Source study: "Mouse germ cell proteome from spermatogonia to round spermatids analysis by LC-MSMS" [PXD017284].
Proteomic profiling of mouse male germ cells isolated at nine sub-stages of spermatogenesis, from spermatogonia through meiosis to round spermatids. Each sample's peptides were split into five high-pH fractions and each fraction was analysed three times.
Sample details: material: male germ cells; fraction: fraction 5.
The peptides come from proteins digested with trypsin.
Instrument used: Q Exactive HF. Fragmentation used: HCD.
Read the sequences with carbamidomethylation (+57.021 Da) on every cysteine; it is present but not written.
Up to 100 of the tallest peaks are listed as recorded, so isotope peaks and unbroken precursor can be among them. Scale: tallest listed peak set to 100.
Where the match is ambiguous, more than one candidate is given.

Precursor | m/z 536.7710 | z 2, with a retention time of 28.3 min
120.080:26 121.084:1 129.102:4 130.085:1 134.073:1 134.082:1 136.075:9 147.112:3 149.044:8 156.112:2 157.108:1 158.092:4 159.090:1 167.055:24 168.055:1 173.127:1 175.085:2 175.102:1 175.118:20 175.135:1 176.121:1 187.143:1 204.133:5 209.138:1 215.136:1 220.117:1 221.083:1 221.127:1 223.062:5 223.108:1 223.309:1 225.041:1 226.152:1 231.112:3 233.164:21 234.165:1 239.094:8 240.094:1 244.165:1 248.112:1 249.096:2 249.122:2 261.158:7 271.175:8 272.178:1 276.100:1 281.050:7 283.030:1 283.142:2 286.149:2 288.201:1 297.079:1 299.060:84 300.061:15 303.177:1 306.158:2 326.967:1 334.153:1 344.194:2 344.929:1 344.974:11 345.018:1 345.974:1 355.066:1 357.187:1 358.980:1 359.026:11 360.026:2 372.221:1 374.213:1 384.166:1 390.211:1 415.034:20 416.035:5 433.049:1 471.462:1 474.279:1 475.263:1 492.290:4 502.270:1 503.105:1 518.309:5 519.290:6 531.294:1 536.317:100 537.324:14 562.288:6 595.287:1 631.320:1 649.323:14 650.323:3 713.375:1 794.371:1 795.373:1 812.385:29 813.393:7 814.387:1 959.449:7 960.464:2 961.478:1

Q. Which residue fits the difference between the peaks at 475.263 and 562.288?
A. The spacing comes out at 87.025. That corresponds to serine (S), residue mass 87.032.

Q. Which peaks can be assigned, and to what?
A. y1+ (175.118) | y2+ (303.177) | y3+ (374.213) | y4+ (475.263) | y5+ (562.288) | y6+ (649.323) | y7+ (812.385) | y8+ (959.449) | b2+ (261.158) | y1-H2O+ (157.108) | y1-NH3+ (158.092) | y2-NH3+ (286.149) | y3-NH3+ (357.187) | y6-H2O+ (631.320) | y7-H2O+ (794.371) | a2+ (233.164) | imm(F) (120.080) | imm(Y) (136.075) | imm(F) M+1 (121.084) | y1+ M+1 (176.121) | a2+ M+1 (234.165) | y6+ M+1 (650.323) | y7+ M+1 (813.393)

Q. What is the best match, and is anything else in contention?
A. {"IFYSSTAQR": 0.99}